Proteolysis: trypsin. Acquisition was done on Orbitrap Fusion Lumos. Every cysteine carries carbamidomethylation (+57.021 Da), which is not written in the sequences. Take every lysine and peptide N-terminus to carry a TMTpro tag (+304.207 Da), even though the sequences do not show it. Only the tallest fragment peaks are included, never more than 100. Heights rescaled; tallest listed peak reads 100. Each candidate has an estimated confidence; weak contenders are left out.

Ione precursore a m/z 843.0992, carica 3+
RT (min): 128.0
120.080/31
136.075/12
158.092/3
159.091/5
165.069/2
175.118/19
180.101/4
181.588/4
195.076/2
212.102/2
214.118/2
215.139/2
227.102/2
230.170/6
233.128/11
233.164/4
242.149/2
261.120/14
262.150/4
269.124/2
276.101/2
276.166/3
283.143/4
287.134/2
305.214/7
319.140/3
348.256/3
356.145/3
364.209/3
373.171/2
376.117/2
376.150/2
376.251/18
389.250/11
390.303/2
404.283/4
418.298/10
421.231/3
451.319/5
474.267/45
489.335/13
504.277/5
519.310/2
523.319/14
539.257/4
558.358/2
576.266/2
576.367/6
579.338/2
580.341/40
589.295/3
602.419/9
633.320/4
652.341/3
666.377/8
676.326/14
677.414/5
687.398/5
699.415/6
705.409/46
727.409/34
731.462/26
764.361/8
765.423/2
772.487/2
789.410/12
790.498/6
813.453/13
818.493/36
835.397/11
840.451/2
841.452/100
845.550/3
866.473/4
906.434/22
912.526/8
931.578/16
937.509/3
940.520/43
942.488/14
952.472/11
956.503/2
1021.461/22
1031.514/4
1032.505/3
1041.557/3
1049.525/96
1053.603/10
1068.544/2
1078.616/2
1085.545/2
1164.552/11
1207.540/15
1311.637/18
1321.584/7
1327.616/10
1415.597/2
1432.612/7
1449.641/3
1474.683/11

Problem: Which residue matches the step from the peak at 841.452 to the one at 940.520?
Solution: Between the peaks lies a gap of 99.068, matching valine (V), for which the residue mass is 99.068.

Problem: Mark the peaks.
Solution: y1 (175.118) | y4 (474.267) | y5 (589.295) | y6 (676.326) | y7 (789.410) | y8 (952.472) | y9 (1049.525) | y10 (1164.552) | y11 (1327.616) | y12 (1474.683) | b1 (376.251) | b2 (523.319) | b3 (580.341) | b4 (727.409) | b5 (841.452) | b6 (940.520) | b7 (1053.603) | y1-NH3 (158.092) | y2-NH3 (287.134) | y9-H2O (1031.514) | y9-NH3 (1032.505) | a1 (348.256) | a4 (699.415) | a5 (813.453) | a6 (912.526) | internal NV (214.118) | internal GFN (319.140) | internal LSDG (373.171) | internal YDP (376.150) | internal PYLSD (576.266) | F immonium (120.080) | Y immonium (136.075) | intact tag (305.214)

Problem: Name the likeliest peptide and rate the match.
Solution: AFGFNVLFYDPYLSDGIER
Confidence in the match: very strong
Could also be: none

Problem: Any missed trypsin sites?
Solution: It has none.

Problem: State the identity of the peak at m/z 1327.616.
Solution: m/z 1327.616: y11, the last 11 residues (YDPYLSDGIER), charge 1+.

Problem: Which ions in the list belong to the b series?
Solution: b1, b2, b3, b4, b5, b6 and b7.

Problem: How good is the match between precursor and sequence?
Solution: Taking 843.0991 as the calculated m/z, the error equals +0.1 ppm.